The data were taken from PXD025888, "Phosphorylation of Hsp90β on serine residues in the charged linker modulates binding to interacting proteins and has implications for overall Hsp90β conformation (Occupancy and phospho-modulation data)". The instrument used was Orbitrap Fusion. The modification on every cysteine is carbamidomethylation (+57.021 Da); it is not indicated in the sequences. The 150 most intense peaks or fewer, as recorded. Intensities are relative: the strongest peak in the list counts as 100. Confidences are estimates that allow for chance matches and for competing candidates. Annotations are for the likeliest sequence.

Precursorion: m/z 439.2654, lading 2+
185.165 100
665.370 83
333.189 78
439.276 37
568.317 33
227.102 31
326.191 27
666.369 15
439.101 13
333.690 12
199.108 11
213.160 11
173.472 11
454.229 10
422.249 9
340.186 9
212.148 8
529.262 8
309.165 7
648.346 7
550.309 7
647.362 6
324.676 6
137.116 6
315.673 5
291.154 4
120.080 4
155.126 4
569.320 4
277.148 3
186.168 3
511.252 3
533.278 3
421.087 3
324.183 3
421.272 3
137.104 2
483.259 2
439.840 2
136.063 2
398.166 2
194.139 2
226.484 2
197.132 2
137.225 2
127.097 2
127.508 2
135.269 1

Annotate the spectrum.
y(1) at 155.126 | y(2) at 212.148 | y(3) at 326.191 | y(5) at 568.317 | y(6) at 665.370 | y(6)^2+ at 333.189 | b(2) at 213.160 | y(1)-18 at 137.116 | y(2)-18 at 194.139 | y(3)-17 at 309.165 | y(4)-17 at 422.249 | y(5)-18 at 550.309 | y(6)-18 at 647.362 | y(6)-18^2+ at 324.183 | y(6)-17^2+ at 324.676 | a(2) at 185.165 | int(PE-28) at 199.108 | int(PE) at 227.102 | int(IPE) at 340.186 | int(PELN) at 454.229 | int(PELNG) at 511.252 | a(2) isotope at 186.168 | y(6)^2+ isotope at 333.690 | y(5) isotope at 569.320 | y(6) isotope at 666.369

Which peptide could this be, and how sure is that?
#1 VIPELNGK(+8.01), 0.99